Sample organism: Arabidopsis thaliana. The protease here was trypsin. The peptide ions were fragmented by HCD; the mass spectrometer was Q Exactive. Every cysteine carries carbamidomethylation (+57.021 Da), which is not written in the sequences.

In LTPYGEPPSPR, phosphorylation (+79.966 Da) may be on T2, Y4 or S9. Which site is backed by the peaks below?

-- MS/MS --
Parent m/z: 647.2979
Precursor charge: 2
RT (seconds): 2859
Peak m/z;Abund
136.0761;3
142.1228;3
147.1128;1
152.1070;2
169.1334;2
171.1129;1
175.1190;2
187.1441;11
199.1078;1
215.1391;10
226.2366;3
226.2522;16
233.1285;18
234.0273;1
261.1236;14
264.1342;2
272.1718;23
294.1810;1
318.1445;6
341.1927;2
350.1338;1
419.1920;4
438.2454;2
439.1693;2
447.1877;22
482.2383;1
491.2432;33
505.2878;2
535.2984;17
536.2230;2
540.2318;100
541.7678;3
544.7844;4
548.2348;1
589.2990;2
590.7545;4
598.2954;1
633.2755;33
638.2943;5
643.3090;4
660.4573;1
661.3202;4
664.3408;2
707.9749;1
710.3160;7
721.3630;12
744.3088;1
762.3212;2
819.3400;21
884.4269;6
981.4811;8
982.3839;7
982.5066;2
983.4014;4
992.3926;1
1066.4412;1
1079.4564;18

Supporting ion data: y5 at 633.2755, b6 at 661.3202 and y7 at 819.3400. Fit: S9, not Y4. There is a fit between y9++ at 540.2318, y5 at 633.2755 and y7 at 819.3400 and S9, and none between y9++ at 540.2318, y5 at 633.2755 and y7 at 819.3400 and T2. S9 is the modified position, so the peptide reads LTPYGEPPS[Phospho]PR.

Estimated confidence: almost certain
Fragment matches:
- 540.23: y9++
- 491.24: y9-H3PO4++
- 633.28: y5
- 272.17: y2
- 447.19: internal-PYGE
- 819.34: y7
- 233.13: internal-PY-CO
- 1079.46: y9
- 535.30: y5-H3PO4
- 261.12: internal-PY
- 721.36: y7-H3PO4
- 187.14: a2
- 215.14: b2
- 981.48: y9-H3PO4
- 318.14: internal-PYG
- 884.43: y8-H3PO4
- 638.29: prec-H2O++
- 419.19: internal-TPYG
- 661.32: b6
- 590.75: y10++
- 643.31: b6-H2O
- 136.08: imm. Y
- 541.77: y10-H3PO4++
- 175.12: y1
- 762.32: y6
- 341.19: y3-H3PO4
- 536.22: y4
- 438.25: y4-H3PO4
- 664.34: y6-H3PO4
- 439.17: y3
- 350.13: internal-YGE
- 171.11: internal-TP-CO
- 294.18: b3-H2O
- 744.31: y6-H2O
- 199.11: internal-TP